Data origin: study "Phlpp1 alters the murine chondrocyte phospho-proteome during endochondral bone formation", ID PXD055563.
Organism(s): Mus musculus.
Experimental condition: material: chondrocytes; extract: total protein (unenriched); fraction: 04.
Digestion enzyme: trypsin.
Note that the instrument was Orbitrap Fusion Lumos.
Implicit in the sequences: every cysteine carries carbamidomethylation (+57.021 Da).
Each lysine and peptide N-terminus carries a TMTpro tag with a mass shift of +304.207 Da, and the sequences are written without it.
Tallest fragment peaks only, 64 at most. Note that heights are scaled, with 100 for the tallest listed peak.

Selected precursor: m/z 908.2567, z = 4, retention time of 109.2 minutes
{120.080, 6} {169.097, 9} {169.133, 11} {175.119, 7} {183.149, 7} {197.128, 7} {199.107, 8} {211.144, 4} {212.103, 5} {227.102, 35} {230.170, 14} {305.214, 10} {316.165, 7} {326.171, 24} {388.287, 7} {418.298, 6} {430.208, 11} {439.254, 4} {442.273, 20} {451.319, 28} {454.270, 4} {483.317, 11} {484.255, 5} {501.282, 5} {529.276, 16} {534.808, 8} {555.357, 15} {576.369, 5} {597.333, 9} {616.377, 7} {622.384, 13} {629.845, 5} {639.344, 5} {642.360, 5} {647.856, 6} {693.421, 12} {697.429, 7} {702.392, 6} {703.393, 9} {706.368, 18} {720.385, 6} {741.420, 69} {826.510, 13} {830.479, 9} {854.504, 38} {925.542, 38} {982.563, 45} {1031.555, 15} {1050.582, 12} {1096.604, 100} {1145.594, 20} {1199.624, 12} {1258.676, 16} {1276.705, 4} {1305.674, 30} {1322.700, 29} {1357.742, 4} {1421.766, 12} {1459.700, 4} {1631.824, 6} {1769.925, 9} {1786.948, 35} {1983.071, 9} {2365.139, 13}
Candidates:
1. HIADLAGNPEVILPVPAFNVINGGSHAGNK [99%]
Formula: C151[13C]14H263N41[15N]4O46; Theoretical neutral mass: 3628.9975 Da; Precursor mass error: +0.1 ppm; Share of listed intensity explained: 81%; Bond coverage: 20 of 29; Order taken from the database: A3-D4, P14-V15, P16-N19, G23-S25, G28-N29
Explained peaks:
mz,ion
120.08,F immonium
169.10,int. PA
169.13,int. PV-CO
183.15,int. LP-CO
197.13,int. PV
199.11,int. PE-CO
211.14,int. LP
212.10,int. NP
227.10,int. PE
305.21,whole tag
316.17,int. PAF
326.17,int. PEV
430.21,int. PAFN
439.25,int. PEVI
442.27,b1
451.32,y1
454.27,b6-H2O++
529.28,int. PAFNV
555.36,b2
597.33,b9++
622.38,y3
629.85,y10++
642.36,int. PAFNVI
693.42,y4
741.42,b4
826.51,a5
830.48,y5
854.50,b5
925.54,b6
982.56,b7
1031.56,y8
1096.60,b8
1145.59,y9
1258.68,y10
1305.67,b10-NH3
1322.70,b10
1357.74,y11
1421.77,b11
1769.93,y15-NH3
1786.95,y15
1983.07,y17